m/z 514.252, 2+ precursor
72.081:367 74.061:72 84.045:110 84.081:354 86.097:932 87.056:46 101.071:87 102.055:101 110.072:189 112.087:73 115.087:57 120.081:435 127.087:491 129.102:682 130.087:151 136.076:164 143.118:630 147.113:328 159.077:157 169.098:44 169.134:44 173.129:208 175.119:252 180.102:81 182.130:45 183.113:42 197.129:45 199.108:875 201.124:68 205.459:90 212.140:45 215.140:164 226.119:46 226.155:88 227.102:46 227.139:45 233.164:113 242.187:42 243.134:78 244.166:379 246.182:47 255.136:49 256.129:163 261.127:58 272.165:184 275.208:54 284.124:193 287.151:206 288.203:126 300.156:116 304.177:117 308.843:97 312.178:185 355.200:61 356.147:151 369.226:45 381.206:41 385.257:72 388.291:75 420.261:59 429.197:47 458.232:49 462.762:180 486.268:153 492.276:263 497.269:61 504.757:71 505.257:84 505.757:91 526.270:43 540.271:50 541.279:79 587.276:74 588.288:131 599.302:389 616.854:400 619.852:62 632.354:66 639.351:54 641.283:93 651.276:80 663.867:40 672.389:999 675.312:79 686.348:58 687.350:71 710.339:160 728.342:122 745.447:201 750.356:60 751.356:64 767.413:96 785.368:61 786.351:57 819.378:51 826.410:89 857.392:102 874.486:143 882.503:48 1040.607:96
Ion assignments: {"147.113": "y1", "244.166": "y2", "599.302": "y5", "728.342": "y6", "857.392": "y7", "300.156": "b2", "429.197": "b3", "129.102": "y1-H2O", "130.087": "y1-NH3", "226.155": "y2-H2O", "227.139": "y2-NH3", "355.200": "y3-H2O", "710.339": "y6-H2O", "143.118": "a1", "272.165": "a2", "356.147": "internal-EEP", "84.045": "imm E-H2O", "84.081": "imm K-NH3", "86.097": "imm L/I", "102.055": "imm E"}
Sequences that fit:
1. (cam)-LEEPEEPK [more likely than not, 75%]
Measured neutral mass: 1026.489 Da

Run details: The sample was taken from Homo sapiens. The sample was digested using trypsin. Note that the data were acquired on Q Exactive HF with HCD fragmentation.